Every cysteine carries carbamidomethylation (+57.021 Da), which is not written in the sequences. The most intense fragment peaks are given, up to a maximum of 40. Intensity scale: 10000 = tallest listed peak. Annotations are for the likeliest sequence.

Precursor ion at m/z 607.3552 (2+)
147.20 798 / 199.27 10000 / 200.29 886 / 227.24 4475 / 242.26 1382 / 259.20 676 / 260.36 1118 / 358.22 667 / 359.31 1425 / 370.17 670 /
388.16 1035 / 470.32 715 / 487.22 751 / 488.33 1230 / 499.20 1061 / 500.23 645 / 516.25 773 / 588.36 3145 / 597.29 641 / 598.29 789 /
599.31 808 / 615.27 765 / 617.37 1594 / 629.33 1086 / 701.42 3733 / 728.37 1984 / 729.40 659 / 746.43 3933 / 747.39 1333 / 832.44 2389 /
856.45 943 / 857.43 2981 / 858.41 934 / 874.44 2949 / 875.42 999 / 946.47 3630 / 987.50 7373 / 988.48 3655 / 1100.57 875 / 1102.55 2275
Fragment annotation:
147.20,y(1) +K
260.36,y(2) +L
359.31,y(3) +V
488.33,y(4) +E
617.37,y(5) +E
746.43,y(6) +E
874.44,y(7) +Q
987.50,y(8) +L
1100.57,y(9) +I
227.24,b(2) +II
597.29,b(5) +LQE
242.26,y(2)-H2O
470.32,y(4)-H2O
728.37,y(6)-H2O
856.45,y(7)-H2O
857.43,y(7)-NH3
199.27,a(2)
598.29,precursor-H2O(2+)
747.39,y(6) isotope
858.41,y(7)-NH3 isotope
875.42,y(7) isotope
988.48,y(8) isotope
Proposed peptide: IILQEEEVLK (prob. 0.99)
Modified residues: none; Chemical formula: C55H96N12O18; Calculated monoisotopic mass: 1212.6966 Da; Precursor error: -0.6 ppm; Share of listed intensity explained: 67%; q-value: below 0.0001; Source protein: Methyltransferase small domain-containing protein (Tery_4387, Q10WJ8); Residues: 9-18; Taxon: Trichodesmium erythraeum; Precursor neutral mass: 1212.696 Da; Order not fixed by the main ion series: none

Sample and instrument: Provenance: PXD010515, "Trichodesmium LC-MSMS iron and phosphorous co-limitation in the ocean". Taxonomy: Trichodesmium erythraeum IMS101. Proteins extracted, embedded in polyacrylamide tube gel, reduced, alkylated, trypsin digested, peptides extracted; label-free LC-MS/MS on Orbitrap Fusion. Experimental condition: strain: IMS101. For digestion, trypsin was used. Analysis was carried out on Orbitrap Fusion. Fragment tolerance: 0.5 m/z.